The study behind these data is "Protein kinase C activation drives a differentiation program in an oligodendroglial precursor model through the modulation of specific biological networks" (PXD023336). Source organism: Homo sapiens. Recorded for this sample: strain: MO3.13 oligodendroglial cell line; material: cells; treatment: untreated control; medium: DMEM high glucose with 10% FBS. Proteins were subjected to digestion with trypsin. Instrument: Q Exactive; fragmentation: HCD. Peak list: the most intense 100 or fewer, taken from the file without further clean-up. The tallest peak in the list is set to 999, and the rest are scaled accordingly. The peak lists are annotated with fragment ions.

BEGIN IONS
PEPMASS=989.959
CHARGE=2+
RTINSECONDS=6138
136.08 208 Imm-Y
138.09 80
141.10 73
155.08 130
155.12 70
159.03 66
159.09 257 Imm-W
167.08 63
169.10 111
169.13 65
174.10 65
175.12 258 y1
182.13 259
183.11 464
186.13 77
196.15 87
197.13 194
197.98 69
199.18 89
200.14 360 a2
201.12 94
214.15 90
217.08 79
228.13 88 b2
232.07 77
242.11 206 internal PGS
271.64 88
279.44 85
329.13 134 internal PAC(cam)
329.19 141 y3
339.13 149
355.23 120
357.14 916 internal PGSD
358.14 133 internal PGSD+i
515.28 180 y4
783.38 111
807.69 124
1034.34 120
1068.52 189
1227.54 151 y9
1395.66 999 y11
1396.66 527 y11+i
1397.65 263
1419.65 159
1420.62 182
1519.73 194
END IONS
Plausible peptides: {"QVPGSDPAC(cam)YEFLWGPR": "fairly high, 90%"}
PTMs: carbamidomethylation on C9 | Calculated mass: 1977.9043 Da | Share of listed intensity explained: 53% | Bond coverage: 6 of 16 | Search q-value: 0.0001